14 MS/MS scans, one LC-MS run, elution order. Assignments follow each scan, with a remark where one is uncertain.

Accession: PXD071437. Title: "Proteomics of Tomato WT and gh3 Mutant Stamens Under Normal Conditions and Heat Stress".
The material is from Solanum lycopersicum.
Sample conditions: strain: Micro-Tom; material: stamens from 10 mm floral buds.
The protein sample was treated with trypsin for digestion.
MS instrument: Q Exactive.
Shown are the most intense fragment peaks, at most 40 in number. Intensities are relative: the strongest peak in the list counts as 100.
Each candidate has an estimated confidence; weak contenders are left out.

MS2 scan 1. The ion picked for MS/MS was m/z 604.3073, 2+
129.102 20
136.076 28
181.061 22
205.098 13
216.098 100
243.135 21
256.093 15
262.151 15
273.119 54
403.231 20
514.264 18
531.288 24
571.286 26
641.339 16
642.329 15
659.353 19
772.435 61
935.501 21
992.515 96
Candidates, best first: {"SQGYLQQNAAK": 0.99}
Mods: none; Explained intensity: 81%; Precursor neutral mass: 1206.600 Da; Order not fixed by the main ion series: S1-Q2, N8-K11
Fragment assignments: 129.10 [y1-H2O] | 136.08 [Imm-Y] | 216.10 [b2] | 256.09 [b3-NH3] | 273.12 [b3] | 403.23 [y4] | 514.26 [y5-NH3] | 531.29 [y5] | 642.33 [y6-NH3] | 659.35 [y6] | 772.44 [y7] | 935.50 [y8] | 992.52 [y9]

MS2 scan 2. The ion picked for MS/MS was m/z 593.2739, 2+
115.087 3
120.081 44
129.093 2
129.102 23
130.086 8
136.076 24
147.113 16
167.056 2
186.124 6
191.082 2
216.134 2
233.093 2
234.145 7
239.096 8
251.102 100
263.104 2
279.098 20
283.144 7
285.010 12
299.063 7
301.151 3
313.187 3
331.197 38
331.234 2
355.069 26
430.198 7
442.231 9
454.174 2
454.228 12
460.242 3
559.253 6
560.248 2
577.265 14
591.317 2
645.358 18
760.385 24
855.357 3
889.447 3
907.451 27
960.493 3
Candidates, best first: {"DYFDGKEPSK": 0.99}
Mods: none; Explained intensity: 78%; Precursor neutral mass: 1184.533 Da; Order not fixed by the main ion series: D1-Y2, G5-K6
Fragment assignments: 120.08 [Imm-F] | 129.10 [y1-H2O] | 130.09 [y1-NH3] | 136.08 [Imm-Y] | 147.11 [y1] | 186.12 [internal GK] | 216.13 [y2-H2O] | 234.15 [y2] | 251.10 [a2] | 263.10 [internal FD] | 279.10 [b2] | 301.15 [internal DGK] | 313.19 [y3-H2O] | 331.20 [y3] | 442.23 [y4-H2O] | 454.23 [y8++] | 460.24 [y4] | 645.36 [y6] | 760.39 [y7] | 855.36 [b7] | 889.45 [y8-H2O] | 907.45 [y8]

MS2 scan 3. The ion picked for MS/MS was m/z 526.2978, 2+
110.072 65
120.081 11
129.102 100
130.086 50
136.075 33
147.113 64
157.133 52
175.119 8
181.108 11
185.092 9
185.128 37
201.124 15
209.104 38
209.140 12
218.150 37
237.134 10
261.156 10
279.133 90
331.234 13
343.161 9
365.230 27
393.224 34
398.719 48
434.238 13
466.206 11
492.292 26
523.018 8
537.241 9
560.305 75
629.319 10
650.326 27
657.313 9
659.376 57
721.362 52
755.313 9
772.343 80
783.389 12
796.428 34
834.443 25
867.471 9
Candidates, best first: {"ALAHVGGDLAK": 0.99}
Mods: none; Explained intensity: 73%; Precursor neutral mass: 1050.581 Da; Order not fixed by the main ion series: A1-L2, G6-D8
Fragment assignments: 110.07 [Imm-H] | 129.10 [y1-H2O] | 130.09 [y1-NH3] | 147.11 [y1] | 157.13 [a2] | 181.11 [internal AH-CO] | 185.13 [b2] | 201.12 [y2-NH3] | 209.10 [internal AH] | 209.14 [internal HV-CO] | 218.15 [y2] | 237.13 [internal HV] | 331.23 [y3] | 343.16 [internal GGDL] | 365.23 [a4] | 393.22 [b4] | 398.72 [y8++] | 434.24 [y9++] | 492.29 [b5] | 560.31 [y6] | 659.38 [y7] | 721.36 [b8] | 796.43 [y8] | 834.44 [b9] | 867.47 [y9]

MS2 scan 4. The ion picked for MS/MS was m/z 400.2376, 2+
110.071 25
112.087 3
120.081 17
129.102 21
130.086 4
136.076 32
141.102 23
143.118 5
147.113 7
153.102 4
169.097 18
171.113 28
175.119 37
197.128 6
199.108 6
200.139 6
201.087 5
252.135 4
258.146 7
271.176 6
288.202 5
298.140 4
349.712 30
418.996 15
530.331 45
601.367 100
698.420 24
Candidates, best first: {"TPAEILR": 0.65, "TPAELLR": 0.30}
Precursor neutral mass: 798.461 Da
Fragment assignments, assuming the first: 112.09 [Imm-R-NH3] | 141.10 [internal PA-CO] | 169.10 [internal PA] | 171.11 [a2] | 175.12 [y1] | 199.11 [b2] | 201.09 [internal AE] | 252.14 [b3-H2O] | 271.18 [y2-NH3] | 288.20 [y2] | 298.14 [internal PAE] | 349.71 [y6++] | 530.33 [y4] | 601.37 [y5] | 698.42 [y6]

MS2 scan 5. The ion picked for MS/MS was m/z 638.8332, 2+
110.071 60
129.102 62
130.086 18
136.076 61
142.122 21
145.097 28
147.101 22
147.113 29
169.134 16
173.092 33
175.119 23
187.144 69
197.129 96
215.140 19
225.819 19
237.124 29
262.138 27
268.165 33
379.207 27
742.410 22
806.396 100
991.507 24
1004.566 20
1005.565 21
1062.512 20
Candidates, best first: {"LTAGQGLM[Oxidation]QVDK": 0.90}
Mods: oxidation on M8; Explained intensity: 65%; Precursor neutral mass: 1275.652 Da; Order not fixed by the main ion series: L1-T2, G4-Q5, G6-V10
Fragment assignments: 129.10 [y1-H2O] | 130.09 [y1-NH3] | 145.10 [internal TA-CO] | 147.11 [y1] | 173.09 [internal TA] | 187.14 [a2] | 197.13 [b2-H2O] | 215.14 [b2] | 262.14 [y2] | 268.17 [b3-H2O] | 742.41 [y7-CH4SO] | 806.40 [y7] | 991.51 [y9] | 1062.51 [y10]

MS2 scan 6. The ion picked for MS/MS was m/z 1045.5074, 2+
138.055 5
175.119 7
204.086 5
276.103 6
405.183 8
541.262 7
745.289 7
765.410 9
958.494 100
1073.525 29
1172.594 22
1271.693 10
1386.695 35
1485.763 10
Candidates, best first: {"TVGM[Oxidation]AEVDVVDPESGVSVQR": 0.90}
Mods: oxidation on M4; Explained intensity: 86%; Precursor neutral mass: 2089.000 Da; Order not fixed by the main ion series: T1-M4, A5-E6, D8-V9, P12-Q19
Fragment assignments: 175.12 [y1] | 276.10 [internal GM[Oxidation]A] | 405.18 [b4] | 541.26 [b6-CH4SO] | 958.49 [y9] | 1073.53 [y10] | 1172.59 [y11] | 1386.70 [y13] | 1485.76 [y14]

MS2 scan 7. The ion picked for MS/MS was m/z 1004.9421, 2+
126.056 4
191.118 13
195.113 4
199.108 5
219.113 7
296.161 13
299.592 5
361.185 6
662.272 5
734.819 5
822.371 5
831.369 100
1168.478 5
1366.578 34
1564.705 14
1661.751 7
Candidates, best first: {"AFEPPTPTFTEEGEDEGR": 0.90}
Mods: none; Explained intensity: 88%; Precursor neutral mass: 2007.870 Da; Order not fixed by the main ion series: A1-F2, P4-T6, P7-T8, F9-E12, G13-D15, E16-R18
Fragment assignments: 191.12 [a2] | 195.11 [internal PP] | 199.11 [internal PT] | 219.11 [b2] | 296.16 [internal PPT] | 361.19 [y3] | 662.27 [y6] | 822.37 [y15-H2O++] | 831.37 [y15++] | 1168.48 [y10] | 1366.58 [y12] | 1661.75 [y15]

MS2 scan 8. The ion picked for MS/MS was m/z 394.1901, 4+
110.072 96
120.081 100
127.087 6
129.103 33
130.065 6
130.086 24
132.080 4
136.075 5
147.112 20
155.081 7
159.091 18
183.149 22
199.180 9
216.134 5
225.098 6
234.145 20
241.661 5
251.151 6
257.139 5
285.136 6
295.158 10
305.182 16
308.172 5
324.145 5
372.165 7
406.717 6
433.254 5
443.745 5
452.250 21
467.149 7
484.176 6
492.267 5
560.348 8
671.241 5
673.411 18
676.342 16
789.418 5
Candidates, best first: {"C[Carbamidomethyl]WHFGPLSHFASK": 0.99}
Mods: carbamidomethylation on C1; Explained intensity: 79%; Precursor neutral mass: 1572.731 Da; Order not fixed by the main ion series: C1-H3, F4-G5
Fragment assignments: 110.07 [Imm-H] | 120.08 [Imm-F] | 127.09 [internal GP-CO] | 129.10 [y1-H2O] | 130.09 [y1-NH3] | 147.11 [y1] | 155.08 [internal GP] | 159.09 [Imm-W] | 216.13 [y2-H2O] | 225.10 [internal SH] | 234.15 [y2] | 257.14 [internal HF-CO] | 285.14 [internal HF] | 295.16 [y5++] | 305.18 [y3] | 324.15 [internal WH] | 372.17 [internal SHF] | 443.75 [y8++] | 452.25 [y4] | 484.18 [b3] | 676.34 [y6] | 789.42 [y7]

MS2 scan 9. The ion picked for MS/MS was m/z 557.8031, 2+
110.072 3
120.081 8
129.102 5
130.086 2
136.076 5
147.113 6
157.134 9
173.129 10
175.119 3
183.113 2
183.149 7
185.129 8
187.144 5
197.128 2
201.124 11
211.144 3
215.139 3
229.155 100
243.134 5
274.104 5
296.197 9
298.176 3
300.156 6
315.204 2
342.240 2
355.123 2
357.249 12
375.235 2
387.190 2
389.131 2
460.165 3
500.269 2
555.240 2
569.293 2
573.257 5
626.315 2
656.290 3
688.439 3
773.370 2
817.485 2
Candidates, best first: {"VTIADSGELPL": 0.90}
Mods: none; Explained intensity: 71%; Precursor neutral mass: 1113.592 Da; Order not fixed by the main ion series: V1-T2, I3-D5, S6-E8, P10-L11
Fragment assignments: 157.13 [internal IA-CO] | 173.13 [a2] | 183.11 [b2-H2O] | 185.13 [internal IA] | 187.14 [internal TI-CO] | 197.13 [internal TI-H2O] | 201.12 [b2] | 211.14 [y2-H2O] | 215.14 [internal TI] | 229.16 [y2] | 243.13 [internal EL] | 274.10 [internal ADS] | 296.20 [b3-H2O] | 300.16 [internal IAD] | 342.24 [y3] | 387.19 [internal IADS] | 389.13 [internal DSGE] | 500.27 [b5] | 569.29 [b6-H2O] | 626.32 [b7-H2O] | 773.37 [b8]

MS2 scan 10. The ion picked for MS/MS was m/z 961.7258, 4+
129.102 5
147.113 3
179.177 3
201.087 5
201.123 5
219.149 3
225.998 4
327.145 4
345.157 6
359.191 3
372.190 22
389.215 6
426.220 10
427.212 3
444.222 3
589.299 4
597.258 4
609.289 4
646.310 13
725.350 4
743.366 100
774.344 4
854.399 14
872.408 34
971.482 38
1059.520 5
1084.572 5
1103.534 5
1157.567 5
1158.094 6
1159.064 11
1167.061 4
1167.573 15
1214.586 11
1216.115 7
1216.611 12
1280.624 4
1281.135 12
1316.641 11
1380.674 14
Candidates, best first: {"WGTVPEYQQQAIQQPHIPETVEAEIVEPGEAGGQK": 0.90}
Mods: none; Explained intensity: 80%; Precursor neutral mass: 3842.874 Da; Order not fixed by the main ion series: W1-T3, P5-Q13, Q14-V21, A23-E24, E30-A31, G32-Q34
Fragment assignments: 129.10 [y1-H2O] | 147.11 [y1] | 201.09 [internal EA] | 201.12 [internal TV] | 327.15 [b3-H2O] | 345.16 [b3] | 372.19 [y8++] | 389.22 [y4] | 426.22 [b4-H2O] | 444.22 [b4] | 589.30 [y6] | 646.31 [y7] | 725.35 [y8-H2O] | 743.37 [y8] | 774.34 [internal PEYQQQ] | 854.40 [y9-H2O] | 872.41 [y9] | 971.48 [y10] | 1084.57 [y11] | 1157.57 [b20-H2O++] | 1158.09 [y22++] | 1216.12 [b21++] | 1216.61 [b21++ isotope] | 1280.62 [b22++] | 1281.14 [b22++ isotope] | 1380.67 [b24++]

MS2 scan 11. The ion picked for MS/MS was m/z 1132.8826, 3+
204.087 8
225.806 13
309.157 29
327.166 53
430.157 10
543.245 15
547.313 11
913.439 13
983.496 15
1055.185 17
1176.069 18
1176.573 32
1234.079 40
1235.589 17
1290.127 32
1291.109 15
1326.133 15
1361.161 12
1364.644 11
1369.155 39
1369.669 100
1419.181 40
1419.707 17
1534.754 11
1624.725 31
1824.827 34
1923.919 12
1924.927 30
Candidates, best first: {"FSPTQVSALDGQEIVSLTC[Carbamidomethyl]GADHTTAYSEALK": 0.90}
Mods: carbamidomethylation on C19; Explained intensity: 63%; Precursor neutral mass: 3395.626 Da; Order not fixed by the main ion series: F1-V6, S7-A8, L9-D10, G11-I14, S16-L17, T18-A21, D22-H23, T24-Y27, S28-K32
Fragment assignments: 309.16 [internal PTQ-H2O] | 327.17 [internal PTQ] | 430.16 [internal DGQE] | 547.31 [y5] | 983.50 [y9] | 1176.07 [y22++] | 1176.57 [y22++ isotope] | 1235.59 [y11] | 1290.13 [y24++] | 1369.16 [y26++] | 1369.67 [y26++ isotope] | 1624.73 [y15] | 1824.83 [y17] | 1923.92 [y18]

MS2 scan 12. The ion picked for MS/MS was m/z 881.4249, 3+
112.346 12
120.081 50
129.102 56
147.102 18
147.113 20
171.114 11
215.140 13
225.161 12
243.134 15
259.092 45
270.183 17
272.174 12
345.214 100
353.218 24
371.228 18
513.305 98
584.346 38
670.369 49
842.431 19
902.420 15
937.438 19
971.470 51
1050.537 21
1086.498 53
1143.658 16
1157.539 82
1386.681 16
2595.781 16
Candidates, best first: {"GVITLEEC[Carbamidomethyl]ILEEVADEEEAPAPTK": 0.90}
Mods: carbamidomethylation on C8; Explained intensity: 75%; Precursor neutral mass: 2641.253 Da; Order not fixed by the main ion series: G1-I3, L5-C8, I9-E12, P20-A21, P22-T23
Fragment assignments: 129.10 [a2] | 147.11 [y1] | 171.11 [internal VA] | 215.14 [internal IT] | 243.13 [internal LE] | 259.09 [internal EE] | 270.18 [b3] | 345.21 [y3] | 353.22 [b4-H2O] | 371.23 [b4] | 513.31 [y5] | 584.35 [y6] | 842.43 [y8] | 902.42 [b8] | 971.47 [y9] | 1086.50 [y10] | 1157.54 [y11] | 1386.68 [b12]

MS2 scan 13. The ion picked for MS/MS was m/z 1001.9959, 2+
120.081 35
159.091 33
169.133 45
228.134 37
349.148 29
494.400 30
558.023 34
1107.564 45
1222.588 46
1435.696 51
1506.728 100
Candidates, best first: {"WNPVANVDGSDIWNFLR": 0.90}
Mods: none; Explained intensity: 64%; Precursor neutral mass: 2001.977 Da; Order not fixed by the main ion series: W1-V4, N6-V7, G9-R17
Fragment assignments: 120.08 [Imm-F] | 159.09 [Imm-W] | 1107.56 [y9] | 1222.59 [y10] | 1435.70 [y12] | 1506.73 [y13]

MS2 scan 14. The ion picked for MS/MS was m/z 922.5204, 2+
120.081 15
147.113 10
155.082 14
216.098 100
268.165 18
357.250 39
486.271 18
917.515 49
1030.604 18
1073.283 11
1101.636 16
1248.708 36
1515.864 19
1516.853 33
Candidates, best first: {"TNIPGIFAIGDVAAFPLK": 0.90}
Mods: none; Explained intensity: 89%; Precursor neutral mass: 1843.026 Da; Order not fixed by the main ion series: T1-N2, P4-I6, G10-F15, P16-L17
Fragment assignments: 120.08 [Imm-F] | 147.11 [y1] | 155.08 [internal PG] | 216.10 [b2] | 268.17 [internal IPG] | 357.25 [y3] | 486.27 [internal PGIFA] | 917.52 [y9] | 1030.60 [y10] | 1101.64 [y11] | 1248.71 [y12] | 1515.86 [y15]